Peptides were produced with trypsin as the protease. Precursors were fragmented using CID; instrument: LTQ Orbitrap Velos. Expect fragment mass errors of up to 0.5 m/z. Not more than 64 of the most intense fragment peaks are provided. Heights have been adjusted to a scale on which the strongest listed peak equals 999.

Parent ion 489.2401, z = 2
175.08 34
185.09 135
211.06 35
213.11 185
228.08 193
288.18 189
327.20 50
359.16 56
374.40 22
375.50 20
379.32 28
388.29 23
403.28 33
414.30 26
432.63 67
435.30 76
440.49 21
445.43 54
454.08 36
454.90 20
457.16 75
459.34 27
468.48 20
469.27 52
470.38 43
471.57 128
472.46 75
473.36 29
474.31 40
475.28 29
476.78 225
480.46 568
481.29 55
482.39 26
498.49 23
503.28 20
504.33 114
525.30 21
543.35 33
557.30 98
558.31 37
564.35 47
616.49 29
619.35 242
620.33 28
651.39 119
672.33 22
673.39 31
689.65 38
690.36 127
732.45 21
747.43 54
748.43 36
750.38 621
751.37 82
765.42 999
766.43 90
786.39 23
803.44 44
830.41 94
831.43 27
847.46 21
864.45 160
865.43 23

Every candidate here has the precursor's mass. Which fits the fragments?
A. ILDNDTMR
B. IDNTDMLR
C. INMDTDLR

INMDTDLR, option C. Matched b and y ions per candidate: 6 for A, 7 for B and 14 for C.

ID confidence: 99%
Marked peaks:
y1: 175.08
b2-NH3: 211.06
b2: 228.08
y2: 288.18
b3: 359.16
y3: 403.28
b4-NH3: 457.16
b4: 474.31
precursor-H2O++: 480.46
y4: 504.33
b5-H2O: 557.30
y5: 619.35
y5 iso1: 620.33
b6-H2O: 672.33
b6: 690.36
y6-H2O: 732.45
y6: 750.38
y6 iso1: 751.37
b7-NH3: 786.39
b7: 803.44
y7-NH3: 847.46
y7: 864.45
y7 iso1: 865.43